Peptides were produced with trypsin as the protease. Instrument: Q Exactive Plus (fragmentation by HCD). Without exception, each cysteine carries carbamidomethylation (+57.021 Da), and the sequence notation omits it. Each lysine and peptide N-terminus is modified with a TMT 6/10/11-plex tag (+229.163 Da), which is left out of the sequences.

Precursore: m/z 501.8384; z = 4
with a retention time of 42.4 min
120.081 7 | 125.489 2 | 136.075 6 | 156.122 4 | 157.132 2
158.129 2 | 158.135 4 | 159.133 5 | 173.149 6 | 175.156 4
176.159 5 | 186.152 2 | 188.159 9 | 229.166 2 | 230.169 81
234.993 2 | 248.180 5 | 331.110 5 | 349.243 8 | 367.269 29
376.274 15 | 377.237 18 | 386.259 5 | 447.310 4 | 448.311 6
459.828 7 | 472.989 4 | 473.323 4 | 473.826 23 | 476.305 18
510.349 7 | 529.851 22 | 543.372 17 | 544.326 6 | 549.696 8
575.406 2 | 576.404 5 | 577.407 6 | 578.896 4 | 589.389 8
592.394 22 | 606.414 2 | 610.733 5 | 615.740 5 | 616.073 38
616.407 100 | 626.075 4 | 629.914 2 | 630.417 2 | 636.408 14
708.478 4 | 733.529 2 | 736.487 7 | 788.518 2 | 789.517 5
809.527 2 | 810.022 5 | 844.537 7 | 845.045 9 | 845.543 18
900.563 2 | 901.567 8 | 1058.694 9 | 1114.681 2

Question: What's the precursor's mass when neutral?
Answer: 2003.324 Da; that is (m/z − 1.00728) times 4.

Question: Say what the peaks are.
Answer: 376.274 = y1 +K, 733.529 = y2 +K, 367.269 = y2^2, 1058.694 = y5 +PID, 529.851 = y5^2, 708.478 = y6^2 +K, 510.349 = y7^3 +I, 543.372 = y8^3 +V, 377.237 = b1 +F, 476.305 = b2 +V, 589.389 = b3 +I, 473.826 = b4^2 +K, 578.896 = b6^2 +PI, 636.408 = b7^2 +D, 349.243 = a1, 448.311 = a2, 120.081 = immonium F, 230.169 = cleaved tag

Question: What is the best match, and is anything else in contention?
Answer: FVIKPIDKK
P(correct): 99%

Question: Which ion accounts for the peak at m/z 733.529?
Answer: The ion at m/z 733.529 is y2, corresponding to the last 2 residues (KK), charge 1+.

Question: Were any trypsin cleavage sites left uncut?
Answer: The count is 1, after K8.

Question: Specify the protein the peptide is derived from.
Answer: Moesin (Msn, P26041), residues 255 to 263 (shared; other genes: 2).

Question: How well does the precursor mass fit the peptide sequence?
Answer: The expected m/z is 501.8402, making the error -3.7 ppm.